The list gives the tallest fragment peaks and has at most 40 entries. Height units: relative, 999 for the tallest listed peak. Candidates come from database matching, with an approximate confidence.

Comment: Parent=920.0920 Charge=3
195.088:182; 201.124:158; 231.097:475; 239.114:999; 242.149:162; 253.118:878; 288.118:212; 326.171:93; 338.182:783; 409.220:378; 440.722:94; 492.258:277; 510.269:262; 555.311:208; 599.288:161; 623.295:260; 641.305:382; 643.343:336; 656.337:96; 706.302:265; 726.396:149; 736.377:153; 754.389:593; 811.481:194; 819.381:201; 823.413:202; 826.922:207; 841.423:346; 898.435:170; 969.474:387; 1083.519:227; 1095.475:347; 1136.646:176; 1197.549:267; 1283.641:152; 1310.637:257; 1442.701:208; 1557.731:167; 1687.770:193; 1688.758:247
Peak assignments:
201.124: int(LS)
239.114: b_2
242.149: int(GLA)
253.118: y_2
338.182: b_3
409.220: b_4
440.722: b_9-H2O++
492.258: b_5-H2O
510.269: b_5
599.288: b_12++
623.295: b_6-H2O
641.305: b_6
726.396: a_7
736.377: b_7-H2O
754.389: b_7
823.413: b_8-H2O
841.423: b_8
898.435: b_9
969.474: b_10
1083.519: b_11
1197.549: b_12
1310.637: b_13
1687.770: b_16
Proposed sequence: THVATMLSGANNLMDMKEEDFGLAY [0.99]
Modifications: none | Calculated mass: 2757.2448 Da | Bonds covered: 14 of 24 | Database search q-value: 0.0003 | Order not fixed by the main ion series: T1-H2, M14-M16, K17-L23, A24-Y25

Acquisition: Proteins were cut into peptides with trypsin. Note that the instrument was Q Exactive.